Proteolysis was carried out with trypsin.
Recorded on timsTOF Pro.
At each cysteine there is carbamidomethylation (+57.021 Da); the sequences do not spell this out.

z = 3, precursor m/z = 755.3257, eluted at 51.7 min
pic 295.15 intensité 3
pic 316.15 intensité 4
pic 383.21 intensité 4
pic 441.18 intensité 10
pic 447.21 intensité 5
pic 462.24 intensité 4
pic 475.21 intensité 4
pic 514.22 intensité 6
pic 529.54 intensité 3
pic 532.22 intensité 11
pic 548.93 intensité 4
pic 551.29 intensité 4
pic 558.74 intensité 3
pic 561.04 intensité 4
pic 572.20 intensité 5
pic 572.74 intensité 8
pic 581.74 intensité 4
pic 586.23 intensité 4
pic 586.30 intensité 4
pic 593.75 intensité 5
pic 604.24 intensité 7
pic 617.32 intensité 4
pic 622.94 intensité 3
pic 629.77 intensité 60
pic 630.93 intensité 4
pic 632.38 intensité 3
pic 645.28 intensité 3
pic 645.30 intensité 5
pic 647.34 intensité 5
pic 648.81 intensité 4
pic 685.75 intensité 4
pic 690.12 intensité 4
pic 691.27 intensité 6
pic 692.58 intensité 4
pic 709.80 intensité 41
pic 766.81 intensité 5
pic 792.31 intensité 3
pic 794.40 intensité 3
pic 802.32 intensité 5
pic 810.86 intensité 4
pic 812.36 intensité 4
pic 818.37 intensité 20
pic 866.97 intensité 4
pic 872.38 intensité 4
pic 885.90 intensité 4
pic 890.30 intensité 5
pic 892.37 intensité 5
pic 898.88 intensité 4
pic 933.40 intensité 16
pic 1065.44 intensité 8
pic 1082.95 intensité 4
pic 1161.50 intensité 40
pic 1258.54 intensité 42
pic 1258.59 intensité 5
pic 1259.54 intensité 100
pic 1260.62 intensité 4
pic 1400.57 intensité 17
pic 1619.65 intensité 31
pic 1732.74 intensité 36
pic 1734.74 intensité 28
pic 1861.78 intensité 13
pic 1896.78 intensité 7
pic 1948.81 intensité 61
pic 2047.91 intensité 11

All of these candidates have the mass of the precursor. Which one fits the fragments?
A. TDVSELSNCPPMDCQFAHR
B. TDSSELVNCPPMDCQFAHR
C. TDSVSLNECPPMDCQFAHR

It's A: TDVSELSNCPPMDCQFAHR.

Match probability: 99%
Peak assignments:
m/z 295.15: y2-NH3
m/z 316.15: b3
m/z 383.21: y3
m/z 441.18: PPMD internal
m/z 514.22: b5-H2O
m/z 532.22: b5
m/z 572.74: y9-NH3²⁺
m/z 617.32: a6
m/z 629.77: y10²⁺
m/z 645.30: b6
m/z 709.80: y11²⁺
m/z 766.81: y12²⁺
m/z 818.37: y6
m/z 933.40: y7
m/z 1161.50: y9
m/z 1258.54: y10
m/z 1400.57: y11-H2O
m/z 1619.65: y13
m/z 1732.74: y14
m/z 1861.78: y15
m/z 1948.81: y16
m/z 2047.91: y17